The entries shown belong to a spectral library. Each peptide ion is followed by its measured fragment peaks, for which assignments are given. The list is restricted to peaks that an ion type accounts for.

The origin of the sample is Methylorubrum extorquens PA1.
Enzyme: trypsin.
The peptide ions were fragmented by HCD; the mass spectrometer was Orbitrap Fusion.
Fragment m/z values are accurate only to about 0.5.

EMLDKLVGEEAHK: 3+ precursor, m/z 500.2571
129.18,57 "y1-H2O"
261.15,8 "b2"
284.13,24 "y2"
355.14,15 "y3"
385.21,13 "y7++"
484.30,24 "y4"
494.36,18 "parent-H2O+++"
505.80,23 "y9++"
563.39,31 "y10++"
599.29,14 "b5-H2O or b11-H2O++"
613.42,12 "y5"
620.17,28 "y11++"
670.33,100 "y6"
671.38,31 "y6 isotope"
712.40,57 "b6-H2O"
713.26,12 "b6-H2O isotope"
769.46,35 "y7"
770.49,11 "y7 isotope"
882.58,23 "y8"
Certainty: very strong

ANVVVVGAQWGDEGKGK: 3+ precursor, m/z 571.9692
129.16,12 "y1-H2O"
158.06,7 "a2"
169.10,22 "b2-NH3"
186.07,100 "b2"
204.19,16 "y2"
483.39,7 "b5"
518.30,16 "y5"
538.64,11 "y10++"
541.64,8 "b11++"
566.85,39 "y11++"
615.31,9 "y6-H2O"
616.32,60 "y12++"
633.56,8 "y6"
666.04,77 "y13++"
690.42,32 "y7"
715.52,44 "y14++"
765.14,8 "y15++"
876.51,30 "y8"
877.37,13 "y8 isotope"
986.57,8 "y9-H2O"
1004.54,7 "y9"
1075.57,14 "y10"
1132.60,40 "y11"
1133.63,12 "y11 isotope"
1231.67,16 "y12"
Certainty: very strong